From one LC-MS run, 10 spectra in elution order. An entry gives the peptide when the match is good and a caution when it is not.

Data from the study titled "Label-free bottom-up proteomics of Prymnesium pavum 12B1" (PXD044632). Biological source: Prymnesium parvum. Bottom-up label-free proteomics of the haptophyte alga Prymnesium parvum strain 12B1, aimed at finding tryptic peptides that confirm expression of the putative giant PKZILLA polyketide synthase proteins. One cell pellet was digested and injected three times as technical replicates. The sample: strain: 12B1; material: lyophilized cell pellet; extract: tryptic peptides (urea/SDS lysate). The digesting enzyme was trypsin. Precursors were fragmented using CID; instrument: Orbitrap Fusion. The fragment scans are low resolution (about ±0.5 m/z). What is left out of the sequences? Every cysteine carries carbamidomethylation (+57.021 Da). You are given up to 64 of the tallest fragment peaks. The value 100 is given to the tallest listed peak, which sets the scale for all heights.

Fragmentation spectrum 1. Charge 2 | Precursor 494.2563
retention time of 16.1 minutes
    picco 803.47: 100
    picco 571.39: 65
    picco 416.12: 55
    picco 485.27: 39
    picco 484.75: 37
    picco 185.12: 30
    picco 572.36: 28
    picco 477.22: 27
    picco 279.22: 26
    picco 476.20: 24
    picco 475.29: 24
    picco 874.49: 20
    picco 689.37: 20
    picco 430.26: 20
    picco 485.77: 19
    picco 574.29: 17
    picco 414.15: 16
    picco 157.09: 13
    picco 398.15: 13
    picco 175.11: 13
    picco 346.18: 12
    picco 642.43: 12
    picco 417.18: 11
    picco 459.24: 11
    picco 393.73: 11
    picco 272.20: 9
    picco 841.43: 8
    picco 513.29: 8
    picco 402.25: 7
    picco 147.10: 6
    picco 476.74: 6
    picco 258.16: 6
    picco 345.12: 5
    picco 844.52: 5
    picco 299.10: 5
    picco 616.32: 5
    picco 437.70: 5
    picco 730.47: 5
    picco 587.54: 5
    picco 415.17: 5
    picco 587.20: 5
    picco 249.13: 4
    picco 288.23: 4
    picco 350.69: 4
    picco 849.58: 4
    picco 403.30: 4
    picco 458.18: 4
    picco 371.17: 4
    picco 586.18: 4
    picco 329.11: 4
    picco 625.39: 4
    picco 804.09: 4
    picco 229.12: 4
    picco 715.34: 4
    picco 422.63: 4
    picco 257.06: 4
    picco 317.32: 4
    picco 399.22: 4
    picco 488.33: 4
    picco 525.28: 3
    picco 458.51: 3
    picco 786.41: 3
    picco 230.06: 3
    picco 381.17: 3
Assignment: IANDVEAQK
How sure: 99%
Runners-up: none close
Matched intensity: 44%
Cleavages seen: 7 of 8
Ion assignments: 147.10 -> y1 | 346.18 -> y3 | 475.29 -> y4 | 574.29 -> y5 | 689.37 -> y6 | 803.47 -> y7 | 402.25 -> y7(2+) | 874.49 -> y8 | 437.70 -> y8(2+) | 185.12 -> b2 | 299.10 -> b3 | 414.15 -> b4 | 513.29 -> b5 | 642.43 -> b6 | 841.43 -> b8 | 258.16 -> y2-NH3 | 329.11 -> y3-NH3 | 458.18 -> y4-NH3 | 786.41 -> y7-NH3 | 625.39 -> b6-NH3 | 157.09 -> a2 | 485.27 -> precursor-H2O(2+) | 415.17 -> b4 13C

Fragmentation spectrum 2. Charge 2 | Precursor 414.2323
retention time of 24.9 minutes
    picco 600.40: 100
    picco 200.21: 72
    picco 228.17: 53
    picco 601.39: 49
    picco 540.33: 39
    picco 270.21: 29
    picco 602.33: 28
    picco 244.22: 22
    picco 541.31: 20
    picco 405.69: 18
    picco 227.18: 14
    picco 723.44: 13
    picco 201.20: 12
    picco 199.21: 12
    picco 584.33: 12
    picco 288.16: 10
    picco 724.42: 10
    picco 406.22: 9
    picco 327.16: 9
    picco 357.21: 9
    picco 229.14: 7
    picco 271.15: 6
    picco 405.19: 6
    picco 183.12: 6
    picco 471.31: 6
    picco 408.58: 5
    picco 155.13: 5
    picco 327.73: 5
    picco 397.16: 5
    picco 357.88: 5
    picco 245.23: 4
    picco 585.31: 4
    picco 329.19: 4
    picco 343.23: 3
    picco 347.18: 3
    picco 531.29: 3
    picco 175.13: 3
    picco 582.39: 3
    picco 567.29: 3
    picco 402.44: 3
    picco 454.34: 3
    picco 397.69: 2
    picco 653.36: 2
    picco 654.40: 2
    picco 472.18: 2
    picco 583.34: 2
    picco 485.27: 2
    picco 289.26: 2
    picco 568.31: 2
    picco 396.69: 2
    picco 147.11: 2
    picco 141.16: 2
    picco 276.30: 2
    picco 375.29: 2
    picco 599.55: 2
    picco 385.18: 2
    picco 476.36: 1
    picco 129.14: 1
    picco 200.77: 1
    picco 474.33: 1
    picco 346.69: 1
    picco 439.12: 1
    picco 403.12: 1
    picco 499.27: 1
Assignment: EVQLNPK
How sure: 90%
Runners-up: none close
Matched intensity: 15%
Cleavages seen: 3 of 6
Ion assignments: 244.22 -> y2 | 471.31 -> y4 | 229.14 -> b2 | 357.21 -> b3 | 584.33 -> b5 | 227.18 -> y2-NH3 | 454.34 -> y4-NH3 | 582.39 -> y5-NH3 | 567.29 -> b5-NH3 | 329.19 -> a3 | 653.36 -> a6 | 406.22 -> precursor-NH3(2+) | 472.18 -> y4 13C | 585.31 -> b5 13C

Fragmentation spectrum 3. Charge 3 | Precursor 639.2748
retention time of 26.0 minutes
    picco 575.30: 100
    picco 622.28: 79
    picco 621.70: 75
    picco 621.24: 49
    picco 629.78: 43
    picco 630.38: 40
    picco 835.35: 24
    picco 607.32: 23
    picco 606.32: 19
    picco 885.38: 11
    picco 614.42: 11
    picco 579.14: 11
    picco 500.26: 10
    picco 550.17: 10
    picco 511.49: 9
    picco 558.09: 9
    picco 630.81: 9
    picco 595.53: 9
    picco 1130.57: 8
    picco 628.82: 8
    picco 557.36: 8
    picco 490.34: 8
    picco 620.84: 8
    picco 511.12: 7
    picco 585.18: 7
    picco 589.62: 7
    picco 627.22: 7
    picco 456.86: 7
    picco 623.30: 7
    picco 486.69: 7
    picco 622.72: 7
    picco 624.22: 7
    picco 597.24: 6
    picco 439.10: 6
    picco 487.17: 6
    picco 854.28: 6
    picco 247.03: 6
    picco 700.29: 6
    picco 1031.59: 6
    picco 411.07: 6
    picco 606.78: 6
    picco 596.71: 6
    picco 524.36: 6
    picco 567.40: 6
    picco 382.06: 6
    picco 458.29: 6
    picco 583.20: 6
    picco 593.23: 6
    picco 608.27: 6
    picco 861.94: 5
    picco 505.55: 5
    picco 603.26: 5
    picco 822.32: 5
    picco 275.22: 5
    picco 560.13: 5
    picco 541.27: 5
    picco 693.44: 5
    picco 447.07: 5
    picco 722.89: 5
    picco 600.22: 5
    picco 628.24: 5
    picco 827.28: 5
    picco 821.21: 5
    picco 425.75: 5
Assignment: VM[+15.9949]GQNM[+15.9949]VSESDMGKDKQ
How sure: 75%
Runners-up: VM[+15.9949]GQNMVSESDM[+15.9949]GKDKQ (5%)
Localization is not certain.
Ion assignments, assuming the first: 275.22 -> y2 | 575.30 -> y5 | 835.35 -> y15(2+) | 247.03 -> b2 | 693.44 -> b6 | 885.38 -> b16(2+) | 500.26 -> y4-H2O

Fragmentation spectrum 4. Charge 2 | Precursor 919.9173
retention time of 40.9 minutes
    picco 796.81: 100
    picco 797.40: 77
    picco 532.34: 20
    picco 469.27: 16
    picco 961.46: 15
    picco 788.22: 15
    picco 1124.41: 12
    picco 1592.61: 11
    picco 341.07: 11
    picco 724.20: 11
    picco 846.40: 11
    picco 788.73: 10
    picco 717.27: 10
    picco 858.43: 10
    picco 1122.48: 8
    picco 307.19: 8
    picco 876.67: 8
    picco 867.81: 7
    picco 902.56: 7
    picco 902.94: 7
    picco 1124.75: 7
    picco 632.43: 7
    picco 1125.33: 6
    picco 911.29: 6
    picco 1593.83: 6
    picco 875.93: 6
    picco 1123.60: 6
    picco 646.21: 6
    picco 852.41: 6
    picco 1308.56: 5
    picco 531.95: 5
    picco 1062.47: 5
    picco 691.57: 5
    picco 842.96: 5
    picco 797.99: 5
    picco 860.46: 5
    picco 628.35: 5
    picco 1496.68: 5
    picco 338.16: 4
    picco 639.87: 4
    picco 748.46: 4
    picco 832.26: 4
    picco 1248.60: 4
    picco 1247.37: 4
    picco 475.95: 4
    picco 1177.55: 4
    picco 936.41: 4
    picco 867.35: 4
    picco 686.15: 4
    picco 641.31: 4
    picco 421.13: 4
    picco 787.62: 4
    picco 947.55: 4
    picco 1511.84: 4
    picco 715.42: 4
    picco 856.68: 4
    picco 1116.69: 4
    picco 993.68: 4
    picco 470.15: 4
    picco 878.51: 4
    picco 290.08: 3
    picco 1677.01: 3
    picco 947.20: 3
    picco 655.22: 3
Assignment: FVPNEKYDEANPQCK
How sure: 99%
Runners-up: none close
Matched intensity: 42%
Cleavages seen: 10 of 14
Ion assignments: 307.19 -> y2 | 532.34 -> y4 | 646.21 -> y5 | 717.27 -> y6 | 846.40 -> y7 | 961.46 -> y8 | 1124.41 -> y9 | 691.57 -> y11(2+) | 748.46 -> y12(2+) | 1592.61 -> y13 | 796.81 -> y13(2+) | 715.42 -> b6 | 878.51 -> b7 | 993.68 -> b8 | 1122.48 -> b9 | 290.08 -> y2-NH3 | 628.35 -> y5-H2O | 860.46 -> b7-H2O | 1123.60 -> b9 13C

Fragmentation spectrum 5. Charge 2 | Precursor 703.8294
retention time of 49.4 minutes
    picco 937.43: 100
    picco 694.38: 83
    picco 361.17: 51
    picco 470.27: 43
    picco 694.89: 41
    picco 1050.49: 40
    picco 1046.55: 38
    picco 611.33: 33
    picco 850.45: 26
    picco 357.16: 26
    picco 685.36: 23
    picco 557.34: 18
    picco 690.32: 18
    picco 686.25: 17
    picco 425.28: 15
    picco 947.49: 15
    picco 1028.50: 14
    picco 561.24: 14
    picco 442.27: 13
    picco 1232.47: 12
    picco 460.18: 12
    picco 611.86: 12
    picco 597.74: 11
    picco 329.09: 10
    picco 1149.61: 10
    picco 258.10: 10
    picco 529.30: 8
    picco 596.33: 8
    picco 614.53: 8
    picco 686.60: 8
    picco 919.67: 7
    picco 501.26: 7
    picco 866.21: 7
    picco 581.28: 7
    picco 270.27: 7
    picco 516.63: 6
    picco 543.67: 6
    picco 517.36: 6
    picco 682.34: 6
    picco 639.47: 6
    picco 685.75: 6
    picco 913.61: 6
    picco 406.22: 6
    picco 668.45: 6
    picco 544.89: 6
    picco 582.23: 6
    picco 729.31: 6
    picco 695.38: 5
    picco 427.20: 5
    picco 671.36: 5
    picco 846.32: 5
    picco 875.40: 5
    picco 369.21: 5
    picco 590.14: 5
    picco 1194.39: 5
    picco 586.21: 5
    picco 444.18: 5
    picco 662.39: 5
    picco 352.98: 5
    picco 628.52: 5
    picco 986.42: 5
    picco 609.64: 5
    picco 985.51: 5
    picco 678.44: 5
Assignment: GAEVISCETVGER
How sure: 99%
Runners-up: none close
Matched intensity: 61%
Cleavages seen: 9 of 12
Ion assignments: 361.17 -> y3 | 460.18 -> y4 | 561.24 -> y5 | 690.32 -> y6 | 850.45 -> y7 | 937.43 -> y8 | 1050.49 -> y9 | 1149.61 -> y10 | 258.10 -> b3 | 357.16 -> b4 | 470.27 -> b5 | 557.34 -> b6 | 846.32 -> b8 | 947.49 -> b9 | 1046.55 -> b10 | 1232.47 -> b12 | 1028.50 -> b10-H2O | 329.09 -> a4 | 529.30 -> a6 | 442.27 -> a5 or y4-H2O | 694.38 -> precursor-H2O(2+)

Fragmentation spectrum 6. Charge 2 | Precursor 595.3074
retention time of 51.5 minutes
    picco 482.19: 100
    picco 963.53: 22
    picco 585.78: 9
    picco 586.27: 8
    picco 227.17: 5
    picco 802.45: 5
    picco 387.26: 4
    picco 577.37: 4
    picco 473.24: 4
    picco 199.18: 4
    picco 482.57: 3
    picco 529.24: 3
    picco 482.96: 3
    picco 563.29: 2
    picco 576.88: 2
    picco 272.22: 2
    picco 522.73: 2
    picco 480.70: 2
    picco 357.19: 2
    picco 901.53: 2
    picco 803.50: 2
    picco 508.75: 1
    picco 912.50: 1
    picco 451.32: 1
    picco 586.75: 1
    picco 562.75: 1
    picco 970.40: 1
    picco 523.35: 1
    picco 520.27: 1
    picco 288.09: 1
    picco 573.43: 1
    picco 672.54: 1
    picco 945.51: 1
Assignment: LLPGTMTAEEK
How sure: 90%
Runners-up: none close
Matched intensity: 74%
Cleavages seen: 2 of 10
Ion assignments: 577.37 -> y5 | 963.53 -> y9 | 227.17 -> b2 | 387.26 -> y3-H2O | 473.24 -> y9-H2O(2+) | 199.18 -> a2 | 482.19 -> b5 or y9(2+) | 586.27 -> precursor-H2O(2+)

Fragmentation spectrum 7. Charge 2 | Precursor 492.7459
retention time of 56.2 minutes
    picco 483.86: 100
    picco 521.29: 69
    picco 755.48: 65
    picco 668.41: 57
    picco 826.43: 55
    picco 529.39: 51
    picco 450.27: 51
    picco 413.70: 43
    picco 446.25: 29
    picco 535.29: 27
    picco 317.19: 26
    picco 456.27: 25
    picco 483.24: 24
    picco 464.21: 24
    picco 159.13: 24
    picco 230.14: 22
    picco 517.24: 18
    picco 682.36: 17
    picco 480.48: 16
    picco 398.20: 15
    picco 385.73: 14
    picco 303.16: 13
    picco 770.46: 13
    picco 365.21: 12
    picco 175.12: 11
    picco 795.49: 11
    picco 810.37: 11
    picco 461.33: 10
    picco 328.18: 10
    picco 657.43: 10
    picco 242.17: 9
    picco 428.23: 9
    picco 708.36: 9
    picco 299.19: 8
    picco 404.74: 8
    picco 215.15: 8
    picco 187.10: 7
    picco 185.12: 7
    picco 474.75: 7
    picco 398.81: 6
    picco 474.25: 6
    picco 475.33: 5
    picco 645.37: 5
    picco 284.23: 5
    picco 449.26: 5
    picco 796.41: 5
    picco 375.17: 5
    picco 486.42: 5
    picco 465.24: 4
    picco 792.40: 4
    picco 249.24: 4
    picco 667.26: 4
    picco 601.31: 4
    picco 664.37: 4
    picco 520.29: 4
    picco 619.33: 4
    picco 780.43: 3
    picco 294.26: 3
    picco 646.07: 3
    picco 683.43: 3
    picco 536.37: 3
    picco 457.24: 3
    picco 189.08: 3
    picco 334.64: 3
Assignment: SAASFAFQR
How sure: 99%
Runners-up: none close
Matched intensity: 66%
Cleavages seen: 8 of 8
Ion assignments: 175.12 -> y1 | 303.16 -> y2 | 450.27 -> y3 | 521.29 -> y4 | 668.41 -> y5 | 755.48 -> y6 | 826.43 -> y7 | 413.70 -> y7(2+) | 449.26 -> y8(2+) | 159.13 -> b2 | 230.14 -> b3 | 317.19 -> b4 | 464.21 -> b5 | 535.29 -> b6 | 682.36 -> b7 | 810.37 -> b8 | 299.19 -> b4-H2O | 446.25 -> b5-H2O | 517.24 -> b6-H2O | 664.37 -> b7-H2O | 792.40 -> b8-H2O | 483.86 -> precursor-H2O(2+) | 465.24 -> b5 13C | 536.37 -> b6 13C | 683.43 -> b7 13C

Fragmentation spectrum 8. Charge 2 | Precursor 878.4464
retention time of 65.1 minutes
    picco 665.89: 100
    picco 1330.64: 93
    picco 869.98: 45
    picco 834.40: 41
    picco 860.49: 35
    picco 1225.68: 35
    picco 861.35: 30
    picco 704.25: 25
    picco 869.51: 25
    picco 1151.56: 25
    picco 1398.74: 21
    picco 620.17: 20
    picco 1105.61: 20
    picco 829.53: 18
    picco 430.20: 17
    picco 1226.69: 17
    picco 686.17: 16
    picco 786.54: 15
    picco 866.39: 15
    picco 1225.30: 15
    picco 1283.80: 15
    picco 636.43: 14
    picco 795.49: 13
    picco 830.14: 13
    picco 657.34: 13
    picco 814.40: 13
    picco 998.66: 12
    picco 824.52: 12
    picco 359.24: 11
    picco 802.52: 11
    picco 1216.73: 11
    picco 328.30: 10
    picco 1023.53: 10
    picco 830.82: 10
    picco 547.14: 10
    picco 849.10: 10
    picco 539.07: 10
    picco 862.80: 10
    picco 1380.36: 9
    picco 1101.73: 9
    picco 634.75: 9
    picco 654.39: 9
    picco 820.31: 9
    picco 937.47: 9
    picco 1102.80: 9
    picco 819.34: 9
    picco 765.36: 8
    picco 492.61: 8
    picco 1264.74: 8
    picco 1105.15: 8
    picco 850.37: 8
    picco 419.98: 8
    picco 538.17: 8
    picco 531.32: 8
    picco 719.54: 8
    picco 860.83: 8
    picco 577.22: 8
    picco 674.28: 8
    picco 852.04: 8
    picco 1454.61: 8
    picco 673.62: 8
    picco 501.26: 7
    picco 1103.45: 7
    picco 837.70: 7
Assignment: YLNTIQNNCPHLLR
How sure: 90%
Runners-up: none close
Matched intensity: 12%
Cleavages seen: 5 of 13
Ion assignments: 538.17 -> y4 | 795.49 -> y6 | 1023.53 -> y8 | 1151.56 -> y9 | 1264.74 -> y10 | 674.28 -> y11-H2O(2+) | 829.53 -> b7-H2O | 1103.45 -> b9-H2O | 577.22 -> a5 | 869.51 -> precursor-H2O(2+)

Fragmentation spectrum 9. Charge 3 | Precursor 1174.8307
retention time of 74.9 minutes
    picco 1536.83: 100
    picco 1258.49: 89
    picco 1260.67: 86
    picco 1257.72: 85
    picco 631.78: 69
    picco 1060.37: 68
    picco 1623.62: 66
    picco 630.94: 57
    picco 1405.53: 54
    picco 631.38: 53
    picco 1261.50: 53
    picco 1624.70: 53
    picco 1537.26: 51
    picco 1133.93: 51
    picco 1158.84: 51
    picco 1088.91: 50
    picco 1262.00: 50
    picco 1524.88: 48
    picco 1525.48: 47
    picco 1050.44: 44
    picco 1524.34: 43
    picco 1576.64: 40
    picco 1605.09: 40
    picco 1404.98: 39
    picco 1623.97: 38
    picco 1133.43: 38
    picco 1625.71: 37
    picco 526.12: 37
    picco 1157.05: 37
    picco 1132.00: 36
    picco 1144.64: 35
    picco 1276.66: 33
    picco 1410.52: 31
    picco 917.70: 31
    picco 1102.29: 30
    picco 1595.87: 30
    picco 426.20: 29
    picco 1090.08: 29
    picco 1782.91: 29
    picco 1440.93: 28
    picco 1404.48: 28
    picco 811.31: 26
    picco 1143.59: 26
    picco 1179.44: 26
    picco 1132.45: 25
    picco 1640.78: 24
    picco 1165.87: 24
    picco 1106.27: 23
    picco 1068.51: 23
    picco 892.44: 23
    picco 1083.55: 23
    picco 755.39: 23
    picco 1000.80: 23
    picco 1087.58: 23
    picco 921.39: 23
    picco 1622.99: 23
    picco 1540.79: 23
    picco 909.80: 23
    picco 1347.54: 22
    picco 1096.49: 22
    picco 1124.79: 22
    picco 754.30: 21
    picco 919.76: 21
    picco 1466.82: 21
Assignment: EAATAAEAGEAERPDETTVVDDDEMQDTEMAPK
How sure: 90%
Runners-up: none close
Matched intensity: 25%
Cleavages seen: 8 of 32
Ion assignments: 1050.44 -> y9 | 1179.44 -> y10 | 1524.88 -> y13 | 1623.62 -> y14 | 1133.93 -> y20(2+) | 1404.98 -> y25(2+) | 1132.00 -> y32(3+) | 1257.72 -> b13 | 1605.09 -> b30(2+) | 1124.79 -> y20-H2O(2+) | 426.20 -> b5-H2O | 754.30 -> b9-H2O | 1083.55 -> b12-H2O | 1782.91 -> b18-H2O | 1106.27 -> b22-H2O(2+) | 1595.87 -> b30-H2O(2+)

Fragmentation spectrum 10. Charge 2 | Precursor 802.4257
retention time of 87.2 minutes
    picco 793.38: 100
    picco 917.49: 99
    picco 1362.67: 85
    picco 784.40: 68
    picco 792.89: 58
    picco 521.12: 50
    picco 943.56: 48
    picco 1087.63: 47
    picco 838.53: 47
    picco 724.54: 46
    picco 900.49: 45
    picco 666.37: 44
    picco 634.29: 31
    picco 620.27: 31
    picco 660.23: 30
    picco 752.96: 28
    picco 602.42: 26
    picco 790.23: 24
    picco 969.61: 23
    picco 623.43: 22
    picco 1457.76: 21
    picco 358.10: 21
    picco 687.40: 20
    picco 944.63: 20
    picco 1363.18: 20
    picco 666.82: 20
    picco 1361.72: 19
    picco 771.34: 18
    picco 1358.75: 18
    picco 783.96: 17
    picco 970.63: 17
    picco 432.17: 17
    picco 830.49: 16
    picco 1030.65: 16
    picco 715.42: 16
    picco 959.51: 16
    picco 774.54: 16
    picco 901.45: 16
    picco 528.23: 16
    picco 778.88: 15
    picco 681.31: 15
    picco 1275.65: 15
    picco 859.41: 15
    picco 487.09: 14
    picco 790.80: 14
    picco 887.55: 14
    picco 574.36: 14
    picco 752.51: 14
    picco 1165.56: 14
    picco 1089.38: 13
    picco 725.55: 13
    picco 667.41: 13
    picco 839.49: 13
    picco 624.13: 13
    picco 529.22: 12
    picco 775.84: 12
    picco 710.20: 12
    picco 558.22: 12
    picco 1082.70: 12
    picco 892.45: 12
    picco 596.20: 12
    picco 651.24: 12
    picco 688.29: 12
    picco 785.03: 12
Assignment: IQSSTGISDIDQLVK
How sure: 99%
Runners-up: none close
Matched intensity: 36%
Cleavages seen: 10 of 14
Ion assignments: 602.42 -> y5 | 715.42 -> y6 | 830.49 -> y7 | 917.49 -> y8 | 1030.65 -> y9 | 1087.63 -> y10 | 1275.65 -> y12 | 1362.67 -> y13 | 574.36 -> b6 | 687.40 -> b7 | 774.54 -> b8 | 1358.75 -> b13 | 1457.76 -> b14 | 900.49 -> y8-NH3 | 793.38 -> precursor-H2O(2+) | 688.29 -> b7 13C | 901.45 -> y8-NH3 13C